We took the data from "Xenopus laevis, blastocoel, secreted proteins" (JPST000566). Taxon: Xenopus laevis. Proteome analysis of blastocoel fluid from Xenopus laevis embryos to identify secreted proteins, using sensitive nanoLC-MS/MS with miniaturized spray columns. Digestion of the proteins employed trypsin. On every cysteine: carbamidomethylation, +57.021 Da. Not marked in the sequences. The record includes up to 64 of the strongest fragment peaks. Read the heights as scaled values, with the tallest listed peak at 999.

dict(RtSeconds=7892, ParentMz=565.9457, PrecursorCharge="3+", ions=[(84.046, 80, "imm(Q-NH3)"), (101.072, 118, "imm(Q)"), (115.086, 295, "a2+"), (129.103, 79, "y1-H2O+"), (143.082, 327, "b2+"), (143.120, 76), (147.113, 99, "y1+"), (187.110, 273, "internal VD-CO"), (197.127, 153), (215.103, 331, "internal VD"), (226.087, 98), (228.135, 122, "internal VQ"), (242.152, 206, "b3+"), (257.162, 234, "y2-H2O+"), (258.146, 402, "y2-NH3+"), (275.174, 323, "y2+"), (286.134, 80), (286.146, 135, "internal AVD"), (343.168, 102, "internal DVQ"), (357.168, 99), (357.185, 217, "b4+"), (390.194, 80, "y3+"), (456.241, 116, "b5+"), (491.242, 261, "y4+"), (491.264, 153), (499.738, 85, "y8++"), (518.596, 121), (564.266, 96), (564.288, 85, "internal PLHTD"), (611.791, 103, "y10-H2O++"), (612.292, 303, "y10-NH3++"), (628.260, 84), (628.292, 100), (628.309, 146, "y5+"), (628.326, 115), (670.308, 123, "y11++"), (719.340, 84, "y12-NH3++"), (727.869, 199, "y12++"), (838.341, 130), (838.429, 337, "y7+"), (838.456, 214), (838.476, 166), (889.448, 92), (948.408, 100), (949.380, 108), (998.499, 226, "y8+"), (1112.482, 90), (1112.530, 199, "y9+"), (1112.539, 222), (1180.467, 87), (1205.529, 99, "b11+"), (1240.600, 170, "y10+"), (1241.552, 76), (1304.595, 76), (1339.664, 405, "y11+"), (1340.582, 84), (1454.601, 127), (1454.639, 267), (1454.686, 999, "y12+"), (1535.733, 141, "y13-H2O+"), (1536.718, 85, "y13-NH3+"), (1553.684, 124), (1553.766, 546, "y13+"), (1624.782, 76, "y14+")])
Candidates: {"AAVDVQNCPLHTDQK": 0.99}
Chemical formula: C70H114N22O25S
Calculated mass: 1694.8046 Da
Bond coverage: 13 of 14
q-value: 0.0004
Observed mass: 1694.815 Da